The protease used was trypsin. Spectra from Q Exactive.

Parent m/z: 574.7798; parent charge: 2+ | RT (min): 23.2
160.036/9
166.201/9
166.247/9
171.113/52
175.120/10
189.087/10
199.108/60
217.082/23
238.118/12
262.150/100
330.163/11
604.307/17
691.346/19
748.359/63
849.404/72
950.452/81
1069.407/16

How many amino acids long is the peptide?
A total of 11 residues.

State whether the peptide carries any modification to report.
No modifications to list.

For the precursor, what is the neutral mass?
1147.545 Da, where the mass equals 2 times (m/z − 1.00728).

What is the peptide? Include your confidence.
TPTTGSINDSR
Certainty: firm

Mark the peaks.
a2: 171.11
y1: 175.12
b2: 199.11
y2: 262.15
y5: 604.31
y6: 691.35
y7: 748.36
y8: 849.40
y9: 950.45

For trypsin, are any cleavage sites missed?
No missed cleavages.

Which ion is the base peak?
The m/z 262.150 peak is y2, meaning the last 2 residues (SR), charge 1+.